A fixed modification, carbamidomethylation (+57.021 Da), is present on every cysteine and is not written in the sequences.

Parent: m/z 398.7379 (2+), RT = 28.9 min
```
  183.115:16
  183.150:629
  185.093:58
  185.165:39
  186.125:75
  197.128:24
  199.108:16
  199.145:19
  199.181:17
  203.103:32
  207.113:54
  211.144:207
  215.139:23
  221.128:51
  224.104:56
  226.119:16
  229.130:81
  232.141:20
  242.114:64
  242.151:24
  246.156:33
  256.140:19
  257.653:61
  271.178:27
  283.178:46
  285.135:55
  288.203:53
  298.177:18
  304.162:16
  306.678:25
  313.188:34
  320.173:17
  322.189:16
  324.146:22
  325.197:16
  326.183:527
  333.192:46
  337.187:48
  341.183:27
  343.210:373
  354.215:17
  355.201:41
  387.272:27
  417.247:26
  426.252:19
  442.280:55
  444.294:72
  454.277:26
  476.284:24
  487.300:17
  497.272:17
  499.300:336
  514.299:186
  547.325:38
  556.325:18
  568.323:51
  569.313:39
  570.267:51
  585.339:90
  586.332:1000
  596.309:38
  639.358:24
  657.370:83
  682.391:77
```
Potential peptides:
#1 (+26)-LASGVPAR: 90%
PTMs: an acetaldehyde adduct on the N-terminus
Theoretical neutral mass: 795.4603 Da
Precursor error: +1.2 ppm
Share of listed intensity explained: 67%
Bond coverage: 6 of 7
Neutral mass: 795.461 Da
Ions assigned: {"y2": 246.156, "y3": 343.210, "y4": 442.280, "y5": 499.300, "y6": 586.332, "y7": 657.370, "b2": 211.144, "b3": 298.177, "b4": 355.201, "y2-NH3": 229.130, "y3-H2O": 325.197, "y3-NH3": 326.183, "y6-H2O": 568.323, "y7-H2O": 639.358, "b4-H2O": 337.187, "a2": 183.150, "internal VP": 197.128, "internal SGVP": 341.183}

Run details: The proteins were cleaved with trypsin. Fragmentation: HCD; instrument: Q Exactive.